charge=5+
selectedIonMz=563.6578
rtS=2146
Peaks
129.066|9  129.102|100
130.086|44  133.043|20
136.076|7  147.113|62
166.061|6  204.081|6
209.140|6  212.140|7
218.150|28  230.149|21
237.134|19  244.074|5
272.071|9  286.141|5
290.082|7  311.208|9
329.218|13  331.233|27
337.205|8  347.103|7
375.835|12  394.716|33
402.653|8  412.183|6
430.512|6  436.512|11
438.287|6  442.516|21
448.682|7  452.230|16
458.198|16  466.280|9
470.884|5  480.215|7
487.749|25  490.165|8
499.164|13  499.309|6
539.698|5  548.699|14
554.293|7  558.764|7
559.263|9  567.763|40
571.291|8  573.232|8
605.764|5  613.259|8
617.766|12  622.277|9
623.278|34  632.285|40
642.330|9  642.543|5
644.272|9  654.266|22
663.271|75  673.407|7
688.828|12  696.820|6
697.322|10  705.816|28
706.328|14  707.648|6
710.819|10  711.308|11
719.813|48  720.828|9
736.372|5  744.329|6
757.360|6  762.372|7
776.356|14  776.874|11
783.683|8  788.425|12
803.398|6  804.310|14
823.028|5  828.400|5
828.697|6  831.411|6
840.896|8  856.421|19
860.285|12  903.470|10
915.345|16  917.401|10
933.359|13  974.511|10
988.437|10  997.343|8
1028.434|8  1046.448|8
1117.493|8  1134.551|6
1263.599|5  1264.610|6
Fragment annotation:
| m/z | ion |
|---|---|
| 147.113 | y_1 |
| 218.150 | y_2 |
| 331.233 | y_3 |
| 673.407 | y_6 |
| 337.205 | y_6++ |
| 788.425 | y_7 |
| 394.716 | y_7++ |
| 452.230 | y_8++ |
| 487.749 | y_9++ |
| 567.763 | y_10++ |
| 632.285 | y_11++ |
| 688.828 | y_12++ |
| 230.149 | b_2 |
| 329.218 | b_3 |
| 466.280 | b_4 |
| 286.141 | b_7+++ |
| 605.764 | b_10++ |
| 663.271 | b_11++ |
| 442.516 | b_11+++ |
| 719.813 | b_12++ |
| 480.215 | b_12+++ |
| 776.356 | b_13++ |
| 129.102 | y_1-H2O |
| 130.086 | y_1-NH3 |
| 1117.493 | y_10-NH3 |
| 558.764 | y_10-H2O++ |
| 623.278 | y_11-H2O++ |
| 736.372 | y_13-H2O++ |
| 212.140 | b_2-H2O |
| 311.208 | b_3-H2O |
| 654.266 | b_11-H2O++ |
| 711.308 | b_12-NH3++ |
| 209.140 | internal VH-CO |
| 237.134 | internal VH |
| 272.071 | internal EC[+57.0215]-H2O |
| 290.082 | internal EC[+57.0215] |
| 347.103 | internal C[+57.0215]AD |
| 458.198 | internal ADDR |
| 133.043 | immonium C(cam) |
| 559.263 | y_10-H2O++ M+1 |
Match: TKVHTEC[+57.0215]C[+57.0215]HGDLLEC[+57.0215]ADDRADLAK - 99%
Modified residues: carbamidomethylation on C7, carbamidomethylation on C8 and carbamidomethylation on C15; Molecular formula: C113H184N36O42S3; Monoisotopic mass: 2813.2531 Da; Precursor mass error: -0.2 ppm; Matched intensity: 62%; Cleavages seen: 16 of 23; Taxon: Homo sapiens; Measured neutral mass: 2813.253 Da; Order taken from the database: T1-K2, T5-C7, C8-G10, R19-D21

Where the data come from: Sample species: Homo sapiens. Experimental condition: clinical group: histologically normal; time: fetal; material: gut; extract: basic reversed-phase peptide fractionation; method: basic reversed-phase fractionation, LTQ Orbitrap Elite; fraction: 21. Frag. method: HCD.